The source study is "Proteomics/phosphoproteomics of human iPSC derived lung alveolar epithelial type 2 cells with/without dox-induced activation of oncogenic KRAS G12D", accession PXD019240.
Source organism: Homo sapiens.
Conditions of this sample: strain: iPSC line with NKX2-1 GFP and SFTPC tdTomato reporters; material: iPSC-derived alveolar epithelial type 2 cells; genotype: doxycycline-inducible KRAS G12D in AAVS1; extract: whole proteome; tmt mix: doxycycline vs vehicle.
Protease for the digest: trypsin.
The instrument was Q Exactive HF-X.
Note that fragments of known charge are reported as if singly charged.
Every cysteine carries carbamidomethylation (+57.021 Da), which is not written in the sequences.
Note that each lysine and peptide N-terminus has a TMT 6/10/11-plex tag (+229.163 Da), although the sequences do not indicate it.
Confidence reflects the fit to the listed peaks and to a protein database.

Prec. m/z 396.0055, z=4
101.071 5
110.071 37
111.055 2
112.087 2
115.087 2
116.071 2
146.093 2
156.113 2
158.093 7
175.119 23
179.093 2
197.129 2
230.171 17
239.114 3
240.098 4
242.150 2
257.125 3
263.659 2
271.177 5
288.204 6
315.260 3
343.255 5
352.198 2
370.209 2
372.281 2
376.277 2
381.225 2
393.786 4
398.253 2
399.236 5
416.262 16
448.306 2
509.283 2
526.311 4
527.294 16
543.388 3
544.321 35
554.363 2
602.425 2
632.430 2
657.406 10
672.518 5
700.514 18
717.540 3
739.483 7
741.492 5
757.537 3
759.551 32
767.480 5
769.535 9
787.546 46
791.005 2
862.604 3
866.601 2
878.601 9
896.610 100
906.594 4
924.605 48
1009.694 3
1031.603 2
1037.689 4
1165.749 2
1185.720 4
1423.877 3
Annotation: 101.07 immonium Q, 110.07 immonium H, 112.09 immonium R-NH3, 158.09 y1-NH3, 175.12 y1, 230.17 intact tag, 242.15 internal IQ, 257.13 internal QQ, 271.18 y2-NH3, 288.20 y2, 315.26 a1, 343.26 b1, 370.21 internal IQQ, 398.25 y3-H2O, 399.24 y3-NH3, 416.26 y3, 526.31 y4-H2O, 527.29 y4-NH3, 544.32 y4, 657.41 y5, 672.52 a2, 700.51 b2, 759.55 a3, 769.54 b3-H2O, 787.55 b3, 791.01 parent²⁺, 896.61 a4, 906.59 b4-H2O, 924.61 b4, 1009.69 a5, 1037.69 b5, 1165.75 b6
Leading candidate: IKSHIQQLR
Match probability: 99%
PTMs: only the fixed ones | Precursor mass error: +0.1 ppm | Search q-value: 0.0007 | Species: Homo sapiens | Measured neutral mass: 1579.993 Da | Residues the ladder does not order: none